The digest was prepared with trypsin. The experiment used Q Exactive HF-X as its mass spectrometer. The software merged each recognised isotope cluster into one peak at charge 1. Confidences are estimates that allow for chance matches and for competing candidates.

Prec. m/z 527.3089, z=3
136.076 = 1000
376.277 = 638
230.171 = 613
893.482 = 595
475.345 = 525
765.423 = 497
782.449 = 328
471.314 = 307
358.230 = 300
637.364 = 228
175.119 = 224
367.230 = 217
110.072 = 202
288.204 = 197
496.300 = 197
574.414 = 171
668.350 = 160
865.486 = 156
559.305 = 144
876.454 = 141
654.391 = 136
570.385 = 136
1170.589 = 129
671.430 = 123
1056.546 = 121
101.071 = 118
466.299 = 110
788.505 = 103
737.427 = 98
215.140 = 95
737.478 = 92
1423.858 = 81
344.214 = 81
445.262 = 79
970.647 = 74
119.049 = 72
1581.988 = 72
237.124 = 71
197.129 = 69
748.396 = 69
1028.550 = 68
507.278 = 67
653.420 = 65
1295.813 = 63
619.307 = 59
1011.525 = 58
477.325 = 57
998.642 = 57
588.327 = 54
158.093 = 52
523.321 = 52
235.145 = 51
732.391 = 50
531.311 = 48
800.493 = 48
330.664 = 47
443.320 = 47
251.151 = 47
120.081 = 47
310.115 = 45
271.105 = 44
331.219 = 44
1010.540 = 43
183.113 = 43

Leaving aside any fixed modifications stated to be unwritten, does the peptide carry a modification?
Yes. What should be reported: a TMT 6/10/11-plex tag on the N-terminus.

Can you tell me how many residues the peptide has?
The peptide is 13 residues long.

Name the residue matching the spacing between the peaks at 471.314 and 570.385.
The gap amounts to 99.071; the matching residue is valine (V) at residue mass 99.068.

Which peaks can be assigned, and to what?
| m/z | ion |
|---|---|
| 175.119 | y1 +R |
| 496.300 | y4 +HLA |
| 668.350 | y6 +GD |
| 1010.540 | y10 |
| 358.230 | b1 +[+229.1629]-Q |
| 471.314 | b2 +I |
| 570.385 | b3 +V |
| 671.430 | b4 +T |
| 158.093 | y1-NH3 |
| 653.420 | b4-H2O |
| 443.320 | a2 |
| 310.115 | int GDH |
| 101.071 | imm Q |
| 110.072 | imm H |
| 230.171 | tag ion |

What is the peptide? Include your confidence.
[+229.1629]-QIVTAGLGDHLAR
Confidence: 0.99

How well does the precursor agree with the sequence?
+0.2 ppm, based on a calculated m/z of 527.3088.

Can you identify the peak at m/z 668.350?
m/z 668.350 represents y6, namely the last 6 residues (GDHLAR), charge 1+.

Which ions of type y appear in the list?
y1, y4, y6 and y10.